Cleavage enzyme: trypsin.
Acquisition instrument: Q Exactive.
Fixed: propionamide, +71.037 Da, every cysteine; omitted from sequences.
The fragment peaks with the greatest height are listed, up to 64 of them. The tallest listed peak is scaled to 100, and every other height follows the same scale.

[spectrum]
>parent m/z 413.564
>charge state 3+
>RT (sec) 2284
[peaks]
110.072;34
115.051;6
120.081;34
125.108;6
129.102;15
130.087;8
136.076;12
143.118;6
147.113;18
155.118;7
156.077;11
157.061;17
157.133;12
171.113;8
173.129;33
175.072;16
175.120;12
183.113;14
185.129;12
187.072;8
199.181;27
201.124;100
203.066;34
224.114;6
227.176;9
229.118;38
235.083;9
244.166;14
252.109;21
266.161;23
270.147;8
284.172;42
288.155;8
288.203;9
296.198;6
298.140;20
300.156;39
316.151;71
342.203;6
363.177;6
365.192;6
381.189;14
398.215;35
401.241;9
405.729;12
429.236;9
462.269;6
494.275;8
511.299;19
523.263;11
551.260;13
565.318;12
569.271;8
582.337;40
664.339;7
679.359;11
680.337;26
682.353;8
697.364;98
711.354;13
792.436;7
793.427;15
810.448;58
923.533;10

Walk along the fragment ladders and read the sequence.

With m/z 413.564 and charge 3+, the precursor has a neutral mass of 1237.670 Da.

y series, read from the C-terminus, starting from water plus a proton (19.018):
y1 147.113: +128.095 = K
y2 284.172: +137.059 = H
y3 398.215: +114.043 = N
y4 511.299: +113.084 = L/I
y5 582.337: +71.038 = A
y6 697.364: +115.027 = D
y7 810.448: +113.084 = L/I
y8 923.533: +113.085 = L/I
Delta mass, final y ion to intact peptide (MH+): 315.14 = an open gap

b ladder as read from the N-terminus, with a proton (1.007) as the base:
b2 201.124: +200.117 = a gap that could be L/I + S, or T + V
b3 316.151: +115.027 = D
b4 429.236: +113.085 = L/I

Result: [200.117]DLLDALNHK, incomplete where a mass is shown. L is written for L/I.

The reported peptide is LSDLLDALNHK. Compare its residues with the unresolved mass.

The gap of 200.117 is LS, calculated 200.116.
The whole peptide comes to 1237.667 Da, against 1237.670 measured.

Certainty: 99%
Fragment ions:
110.07: imm H
129.10: y1-H2O
130.09: y1-NH3
147.11: y1
157.13: internal-AL-CO
173.13: a2
175.07: internal-SD-CO
183.11: b2-H2O
185.13: internal-AL
187.07: internal-DA
199.18: internal-LL-CO
201.12: b2
203.07: internal-SD
224.11: internal-NH-CO
227.18: internal-LL
229.12: internal-DL
252.11: internal-NH
266.16: y2-H2O
284.17: y2
288.16: a3
298.14: b3-H2O
300.16: internal-LDA
316.15: b3
342.20: internal-DLL
365.19: internal-LNH
381.19: y3-NH3
398.22: y3
401.24: a4
405.73: y7^2
429.24: b4
462.27: y8^2
494.28: y4-NH3
511.30: y4
582.34: y5
679.36: y6-H2O
680.34: y6-NH3
697.36: y6
792.44: y7-H2O
793.43: y7-NH3
810.45: y7
923.53: y8